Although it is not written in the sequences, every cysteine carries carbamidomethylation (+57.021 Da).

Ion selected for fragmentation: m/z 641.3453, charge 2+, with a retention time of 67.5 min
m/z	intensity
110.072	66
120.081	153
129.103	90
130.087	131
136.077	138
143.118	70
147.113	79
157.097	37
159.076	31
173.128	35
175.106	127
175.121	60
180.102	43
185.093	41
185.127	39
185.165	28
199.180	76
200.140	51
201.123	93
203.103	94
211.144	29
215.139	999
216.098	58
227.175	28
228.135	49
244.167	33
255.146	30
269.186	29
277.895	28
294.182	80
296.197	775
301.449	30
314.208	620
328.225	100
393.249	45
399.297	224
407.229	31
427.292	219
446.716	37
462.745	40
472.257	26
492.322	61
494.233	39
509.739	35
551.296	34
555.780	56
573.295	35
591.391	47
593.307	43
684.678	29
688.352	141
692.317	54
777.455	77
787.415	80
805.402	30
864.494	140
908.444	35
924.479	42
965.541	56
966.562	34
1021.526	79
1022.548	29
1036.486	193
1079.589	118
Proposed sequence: TTNTSWVVVFK - firm
Modifications: none
Theoretical neutral mass: 1280.6765 Da
Matched intensity: 33%
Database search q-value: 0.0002
Neutral mass: 1280.676 Da
Order taken from the database: none
Assigned peaks: 120.081 imm F; 129.103 y1-H2O; 130.087 y1-NH3; 147.113 y1; 175.106 a2; 185.093 b2-H2O; 203.103 b2; 294.182 y2; 296.197 y5^2; 393.249 y3; 472.257 internal SWVV; 492.322 y4; 591.391 y5; 777.455 y6; 864.494 y7; 965.541 y8; 1079.589 y9

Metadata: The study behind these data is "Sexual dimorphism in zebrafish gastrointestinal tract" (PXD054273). Derived from Danio rerio. Experimental condition: material: gastrointestinal tract. Proteins were digested with trypsin. For these measurements the instrument was Q Exactive HF and fragmentation was done by HCD.